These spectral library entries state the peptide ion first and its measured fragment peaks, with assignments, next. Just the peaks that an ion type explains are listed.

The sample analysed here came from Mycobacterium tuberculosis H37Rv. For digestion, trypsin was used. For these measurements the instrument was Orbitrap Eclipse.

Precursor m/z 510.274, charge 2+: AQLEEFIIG
(189.123; 100)(y2) (718.340; 68)(b6) (571.276; 42)(b5) (200.103; 36)(b2) (372.179; 35)(LEE internal)
(519.245; 31)(LEEF internal) (120.081; 27)(F immonium) (406.161; 25)(EEF internal) (313.187; 23)(b3) (442.230; 17)(b4)
(701.317; 17)(b6-NH3) (831.424; 17)(b7) (690.344; 16)(a6) (700.329; 14)(b6-H2O) (183.076; 14)(b2-NH3)
(388.150; 13)(EEF-H2O internal) (390.203; 11)(EFI internal) (354.167; 10)(LEE-H2O internal) (553.262; 9)(b5-H2O) (554.251; 8)(b5-NH3)
(371.193; 8)(QLE internal) (425.205; 8)(b4-NH3) (500.238; 7)(QLEE internal) (803.427; 7)(a7) (813.413; 6)(b7-H2O)
(814.403; 6)(b7-NH3) (424.220; 4)(b4-H2O) (543.279; 4)(a5) (414.234; 3)(a4) (503.288; 3)(EFII internal)
P(correct): 0.99

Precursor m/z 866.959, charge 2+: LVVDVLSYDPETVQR
(729.390; 100)(y6) (1207.595; 43)(y10) (1094.509; 42)(y9) (185.165; 31)(a2) (844.419; 26)(y7)
(427.256; 26)(b4) (1007.484; 23)(y8) (314.172; 22)(VVD internal) (213.160; 18)(b2) (175.119; 15)(y1)
(1421.681; 14)(y12) (136.075; 12)(Y immonium) (173.129; 10)(LS-CO internal) (503.296; 9)(y4) (526.320; 7)(b5)
(201.124; 7)(LS internal)
P(correct): 0.99

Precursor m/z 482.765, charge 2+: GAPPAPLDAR
(739.412; 100)(y7) (418.736; 91)(y8²⁺) (246.156; 70)(y2) (571.322; 48)(y5) (474.257; 44)(precursor-NH3²⁺)
(175.119; 34)(y1) (370.209; 32)(y7²⁺) (642.357; 25)(y6) (286.163; 21)(y5²⁺) (836.452; 15)(y8)
(819.435; 11)(y8-NH3) (158.093; 10)(y1-NH3) (321.680; 10)(y6²⁺) (226.118; 8)(b3) (266.152; 7)(APP internal)
P(correct): 0.99

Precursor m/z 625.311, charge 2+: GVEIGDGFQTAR
(851.403; 100)(y8) (129.102; 55)(a2) (679.354; 40)(y6) (964.485; 32)(y9) (286.140; 26)(b3)
(157.097; 24)(b2) (1093.525; 16)(y10) (175.119; 13)(y1) (794.381; 12)(y7) (475.263; 11)(y4)
(246.156; 5)(y2) (120.081; 5)(F immonium)
P(correct): 0.99